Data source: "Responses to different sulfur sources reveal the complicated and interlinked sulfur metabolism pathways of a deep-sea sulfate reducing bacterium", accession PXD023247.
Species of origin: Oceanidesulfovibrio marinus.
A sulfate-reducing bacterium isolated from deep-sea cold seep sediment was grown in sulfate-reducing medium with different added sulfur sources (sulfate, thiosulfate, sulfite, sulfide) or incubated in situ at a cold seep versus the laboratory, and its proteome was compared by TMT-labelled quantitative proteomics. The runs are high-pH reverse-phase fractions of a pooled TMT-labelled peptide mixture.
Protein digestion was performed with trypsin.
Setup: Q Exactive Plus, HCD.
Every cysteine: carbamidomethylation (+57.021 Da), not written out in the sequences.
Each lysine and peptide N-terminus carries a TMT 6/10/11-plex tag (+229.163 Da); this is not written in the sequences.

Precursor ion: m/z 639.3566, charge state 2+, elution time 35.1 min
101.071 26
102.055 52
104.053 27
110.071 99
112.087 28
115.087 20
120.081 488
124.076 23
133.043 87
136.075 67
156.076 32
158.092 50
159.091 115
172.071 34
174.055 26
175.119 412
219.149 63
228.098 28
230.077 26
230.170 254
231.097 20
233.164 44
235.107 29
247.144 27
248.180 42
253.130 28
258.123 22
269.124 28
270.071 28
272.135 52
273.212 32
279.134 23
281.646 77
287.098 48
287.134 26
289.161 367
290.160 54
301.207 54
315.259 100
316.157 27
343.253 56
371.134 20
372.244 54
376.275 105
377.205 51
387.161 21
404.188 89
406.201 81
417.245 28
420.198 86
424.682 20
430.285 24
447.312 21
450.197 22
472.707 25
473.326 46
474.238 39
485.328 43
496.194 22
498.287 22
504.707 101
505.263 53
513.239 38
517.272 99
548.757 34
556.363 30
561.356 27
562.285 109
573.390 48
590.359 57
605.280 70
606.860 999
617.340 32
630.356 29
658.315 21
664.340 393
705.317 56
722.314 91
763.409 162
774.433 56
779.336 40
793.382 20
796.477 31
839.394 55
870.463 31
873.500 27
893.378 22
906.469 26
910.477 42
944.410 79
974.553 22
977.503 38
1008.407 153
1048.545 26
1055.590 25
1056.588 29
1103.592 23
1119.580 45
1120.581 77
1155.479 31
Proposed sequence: AALAW(+31.99)VTER
Confidence: 90%
Modified residues: dioxidation on W5 | Chemical formula: C54[13C]4H93N14[15N]O17 | Monoisotopic mass: 1276.6978 Da | Precursor error: +0.6 ppm | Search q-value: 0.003 | Species: Oceanidesulfovibrio marinus | Residues the ladder does not order: none
Explained peaks: 102.055 is immonium E, 112.087 is immonium R-NH3, 158.092 is y1-NH3, 159.091 is immonium W, 175.119 is y1, 230.170 is cleaved tag, 273.212 is a1, 287.134 is y2-NH3, 301.207 is b1, 372.244 is b2, 485.328 is b3, 556.363 is b4, 630.356 is parent-H2O++, 705.317 is y5-NH3, 774.433 is b5, 793.382 is y6, 873.500 is b6, 906.469 is y7, 974.553 is b7, 977.503 is y8, 1103.592 is b8